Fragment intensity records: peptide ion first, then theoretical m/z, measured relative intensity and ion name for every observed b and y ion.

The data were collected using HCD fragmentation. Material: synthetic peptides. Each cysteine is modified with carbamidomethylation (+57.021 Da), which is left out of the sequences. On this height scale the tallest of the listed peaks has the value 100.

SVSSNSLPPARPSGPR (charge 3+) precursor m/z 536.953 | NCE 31
175.119  2 (y1)
187.108  14 (b2)
274.140  3 (b3)
419.238  2 (y8++)
467.764  44 (y9++)
513.278  2 (y5)
524.307  9 (y10++)
567.823  18 (y11++)
624.844  18 (y12++)
668.360  20 (y13++)
711.876  100 (y14++)
934.522  1 (y9)

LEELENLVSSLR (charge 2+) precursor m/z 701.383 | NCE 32
175.119  13 (y1)
243.134  100 (b2)
288.203  5 (y2)
372.177  58 (b3)
375.235  13 (y3)
462.267  62 (y4)
485.261  7 (b4)
561.336  61 (y5)
614.303  3 (b5)
674.420  24 (y6)
728.346  4 (b6)
788.462  57 (y7)
841.430  3 (b7)
917.505  64 (y8)
1030.589  35 (y9)
1159.632  45 (y10)
1288.674  6 (y11)

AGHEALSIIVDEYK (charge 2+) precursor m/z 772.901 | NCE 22
147.113  6 (y1)
266.125  31 (b3)
310.176  18 (y2)
395.167  40 (b4)
439.219  11 (y3)
446.748  1 (b9++)
466.204  40 (b5)
553.796  1 (b11++)
554.246  18 (y4)
579.289  50 (b6)
618.317  3 (b12++)
653.314  15 (y5)
666.321  17 (b7)
699.849  3 (b13++)
708.872  100 (y12++)
737.383  10 (y13++)
766.398  27 (y6)
779.405  17 (b8)
879.482  16 (y7)
892.489  13 (b9)
966.514  47 (y8)
991.557  13 (b10)
1079.598  29 (y9)
1106.584  7 (b11)
1150.635  37 (y10)
1235.627  10 (b12)
1279.678  24 (y11)
1398.690  4 (b13)

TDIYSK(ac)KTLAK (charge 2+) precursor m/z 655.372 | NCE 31
147.113  33 (y1)
217.082  69 (b2)
218.150  38 (y2)
330.166  51 (b3)
331.234  4 (y3)
409.261  10 (y7++)
432.282  22 (y4)
490.792  49 (y8++)
547.334  59 (y9++)
560.377  25 (y5)
604.848  20 (y10++)
730.482  28 (y6)
817.514  91 (y7)
979.509  12 (b8)
980.578  100 (y8)
1092.594  8 (b9)
1093.662  17 (y9)

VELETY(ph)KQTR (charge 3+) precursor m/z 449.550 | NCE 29
175.119  15 (y1)
229.118  35 (b2)
276.167  17 (y2)
388.179  6 (y5++)
404.225  18 (y3)
438.702  65 (y6++)
503.224  38 (y7++)
532.320  25 (y4)
559.766  100 (y8++)
624.287  38 (y9++)
775.350  23 (y5)
876.398  60 (y6)
1005.440  13 (y7)

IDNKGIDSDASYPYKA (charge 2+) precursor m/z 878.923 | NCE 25
218.150  26 (y2)
229.118  7 (b2)
343.161  14 (b3)
381.213  5 (y3)
471.256  15 (b4)
478.266  88 (y4)
528.278  13 (b5)
641.362  26 (b6)
688.820  2 (b13++)
707.846  14 (y13++)
728.361  9 (y6)
756.389  28 (b7)
764.868  100 (y14++)
770.352  3 (b14++)
799.398  20 (y7)
822.381  23 (y15++)
834.399  11 (b15++)
843.421  11 (b8)
914.425  5 (y8)
958.448  12 (b9)
1001.457  27 (y9)
1029.485  5 (b10)
1116.484  42 (y10)
1229.568  10 (y11)
1279.580  39 (b12)
1286.590  56 (y12)
1414.685  2 (y13)
1539.696  8 (b14)

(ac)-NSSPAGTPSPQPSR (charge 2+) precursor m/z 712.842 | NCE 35
175.119  16 (y1)
244.093  21 (b2)
331.125  6 (b3)
359.204  29 (y3)
428.178  2 (b4)
499.215  2 (b5)
547.783  5 (y11++)
584.315  20 (y5)
671.347  8 (y6)
768.400  100 (y7)
869.448  8 (y8)
926.469  25 (y9)
997.506  12 (y10)
1094.559  54 (y11)